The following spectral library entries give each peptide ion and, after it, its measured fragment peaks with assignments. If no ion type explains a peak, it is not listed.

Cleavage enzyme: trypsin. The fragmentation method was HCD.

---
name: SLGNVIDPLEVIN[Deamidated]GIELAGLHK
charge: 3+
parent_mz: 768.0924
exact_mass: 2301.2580
mzs: [110.07, 129.10, 130.09, 143.12, 147.11, 171.11, 172.07, 173.13, 183.11, 183.15, 185.17, 201.12, 211.15, 213.16, 215.14, 229.12, 242.15, 243.14, 258.15, 271.14, 284.17, 326.17, 340.19, 372.19, 439.26, 454.29, 455.22, 471.26, 525.32, 583.33, 667.37, 699.38, 802.46, 937.55, 1035.56, 1038.55, 1052.58, 1165.67, 1264.72, 1393.76, 1603.89]
intensities: [235, 325, 127, 168, 237, 111, 245, 999, 159, 344, 182, 483, 233, 119, 186, 121, 101, 121, 123, 204, 184, 130, 325, 144, 254, 93, 217, 155, 155, 99, 182, 94, 131, 254, 98, 133, 887, 417, 151, 90, 90]
annotation: ["H immonium", "y1-H2O", "y1-NH3", "internal LG-CO", "y1", "internal LG", "internal GN", "a2", "b2-H2O", "internal PL-CO", "internal VI-CO", "b2", "internal PL", "internal VI", "internal LE-CO", "internal ID", "internal LAG", "internal LE", "b3", "internal GNV", "y2", "internal IDP", "internal PLE", "b4", "internal IDPL", "y4", "internal DPLE", "b5", "y5", "y11 2+", "internal PLEVIN[Deamidated]", "b7", "y15 2+", "y9", "y10-NH3", "b10", "y10", "y11", "y12", "y13", "y15"]
Estimated probability: 0.99